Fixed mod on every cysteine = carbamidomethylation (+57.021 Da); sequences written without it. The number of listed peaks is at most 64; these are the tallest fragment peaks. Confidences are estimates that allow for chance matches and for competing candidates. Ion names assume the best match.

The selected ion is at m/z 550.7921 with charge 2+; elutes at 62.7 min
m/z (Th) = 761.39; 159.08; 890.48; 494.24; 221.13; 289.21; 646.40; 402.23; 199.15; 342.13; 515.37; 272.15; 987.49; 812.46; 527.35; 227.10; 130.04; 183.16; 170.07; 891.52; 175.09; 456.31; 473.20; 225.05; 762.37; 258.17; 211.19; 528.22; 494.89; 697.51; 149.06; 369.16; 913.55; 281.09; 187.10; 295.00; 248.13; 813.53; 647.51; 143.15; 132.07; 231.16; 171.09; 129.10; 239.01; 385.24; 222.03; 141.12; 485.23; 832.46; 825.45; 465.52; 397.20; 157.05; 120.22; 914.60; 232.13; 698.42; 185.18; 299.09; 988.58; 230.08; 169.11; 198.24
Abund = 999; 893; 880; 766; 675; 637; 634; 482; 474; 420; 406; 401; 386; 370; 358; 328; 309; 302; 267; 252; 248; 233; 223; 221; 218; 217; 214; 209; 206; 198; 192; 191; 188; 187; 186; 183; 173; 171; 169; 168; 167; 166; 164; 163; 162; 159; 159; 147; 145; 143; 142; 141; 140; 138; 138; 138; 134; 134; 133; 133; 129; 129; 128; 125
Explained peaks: 175.09 -> y1 +R, 232.13 -> y2 +G, 289.21 -> y3 +G, 402.23 -> y4 +L, 515.37 -> y5 +I, 258.17 -> y5^2, 646.40 -> y6 +M, 761.39 -> y7 +D, 890.48 -> y8 +E, 987.49 -> y9 +P, 494.24 -> y9^2, 211.19 -> b2 +LP, 812.46 -> b7, 157.05 -> y1-H2O, 272.15 -> y3-NH3, 385.24 -> y4-NH3, 183.16 -> a2, 647.51 -> y6 iso1, 762.37 -> y7 iso1, 813.53 -> b7 iso1, 891.52 -> y8 iso1, 988.58 -> y9 iso1
Best hit: LPEDMILGGR
Estimated confidence: firm, 99%
Elemental formula: C47H81N13O15S | Error: +0.1 ppm | Cleavages seen: 9 of 9 | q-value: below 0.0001 | Protein match: Acyl-CoA dehydrogenase (MSMEG_0531, A0QPV4) | Residues: 224-233 | Taxon: Mycolicibacterium smegmatis | Order not shown by the fragments: none

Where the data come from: The sample analysed here came from Mycolicibacterium smegmatis. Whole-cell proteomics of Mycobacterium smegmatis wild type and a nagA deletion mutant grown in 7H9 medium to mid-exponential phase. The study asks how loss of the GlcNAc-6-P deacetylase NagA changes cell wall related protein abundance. Sample details: material: whole cells; medium: Middlebrook 7H9; time: mid-exponential phase (OD600 0.8); genotype: wild type. Digest: trypsin. MS/MS acquired on Orbitrap Fusion. Expect fragment mass errors of up to 0.5 m/z.